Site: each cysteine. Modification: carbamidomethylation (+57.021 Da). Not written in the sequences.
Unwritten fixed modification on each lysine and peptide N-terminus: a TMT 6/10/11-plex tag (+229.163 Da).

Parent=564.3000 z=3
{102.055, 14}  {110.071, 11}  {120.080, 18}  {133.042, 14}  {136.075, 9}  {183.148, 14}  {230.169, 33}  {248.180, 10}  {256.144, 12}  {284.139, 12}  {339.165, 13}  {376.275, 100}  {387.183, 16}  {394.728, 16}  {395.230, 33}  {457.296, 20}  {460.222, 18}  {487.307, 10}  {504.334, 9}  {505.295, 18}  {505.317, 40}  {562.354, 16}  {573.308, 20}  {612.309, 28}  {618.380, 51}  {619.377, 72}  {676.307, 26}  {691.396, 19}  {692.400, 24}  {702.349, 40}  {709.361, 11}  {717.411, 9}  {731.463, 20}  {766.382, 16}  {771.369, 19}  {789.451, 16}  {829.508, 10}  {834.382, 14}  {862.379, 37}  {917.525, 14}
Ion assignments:
376.275,y1
562.354,y2
619.377,y3
829.508,y5
460.222,b2
573.308,b3
702.349,b4
862.379,b5
834.382,a5
102.055,immonium E
133.042,immonium C(cam)
230.169,whole tag
Match: DDIECPLGWK
Confidence in the match: 99%
Calculated mass: 1689.8802 Da | Matched intensity: 43% | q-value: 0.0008 | Organism: Felis catus | Observed mass: 1689.878 Da

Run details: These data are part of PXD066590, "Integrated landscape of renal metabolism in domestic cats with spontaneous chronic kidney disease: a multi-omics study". Source species: Felis catus. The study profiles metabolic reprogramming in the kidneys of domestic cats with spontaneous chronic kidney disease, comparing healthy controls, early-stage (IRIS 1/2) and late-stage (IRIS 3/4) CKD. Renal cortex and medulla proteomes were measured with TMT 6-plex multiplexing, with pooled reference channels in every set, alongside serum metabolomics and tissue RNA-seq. The digest was prepared with trypsin. Instrument of acquisition: Orbitrap Fusion Lumos.